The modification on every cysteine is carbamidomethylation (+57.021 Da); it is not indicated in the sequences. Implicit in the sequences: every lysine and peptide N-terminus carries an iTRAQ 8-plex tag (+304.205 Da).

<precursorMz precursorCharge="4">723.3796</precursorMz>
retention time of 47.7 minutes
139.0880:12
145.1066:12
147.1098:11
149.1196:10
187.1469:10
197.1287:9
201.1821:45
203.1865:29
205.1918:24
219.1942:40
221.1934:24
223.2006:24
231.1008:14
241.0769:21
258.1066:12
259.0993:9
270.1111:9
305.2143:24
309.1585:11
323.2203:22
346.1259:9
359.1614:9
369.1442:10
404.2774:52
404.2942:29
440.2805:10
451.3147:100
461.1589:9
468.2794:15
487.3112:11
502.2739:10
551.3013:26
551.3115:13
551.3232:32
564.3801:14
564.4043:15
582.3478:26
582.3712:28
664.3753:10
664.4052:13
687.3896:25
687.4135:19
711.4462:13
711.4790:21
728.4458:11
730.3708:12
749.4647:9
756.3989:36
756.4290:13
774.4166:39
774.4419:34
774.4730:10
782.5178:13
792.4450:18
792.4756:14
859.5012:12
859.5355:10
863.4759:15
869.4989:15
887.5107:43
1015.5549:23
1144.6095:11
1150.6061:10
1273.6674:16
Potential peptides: {"VM(ox)LQATGETITEDDIEELMK": "90%"}
PTMs: oxidation on M2; Formula: C109[13C]14H208N28[15N]2O44S2; Mass error: +2.8 ppm; Protein: Troponin C, slow skeletal and cardiac muscles (TNNC1, A0ABI8A9P0); Neutral mass: 2889.489 Da; Order taken from the database: T6-E8, T9-L18
Fragment assignments: b1 at 404.2774 | y1 at 451.3147 | b2-CH4SO at 487.3112 | b2 at 551.3115 | y2 at 582.3478 | b3 at 664.4052 | b4-H2O at 774.4419 | b4 at 792.4450 | b5 at 863.4759 | b8 at 1150.6061

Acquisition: Taxon: Felis catus. Digest: trypsin. These spectra were measured on TripleTOF 5600.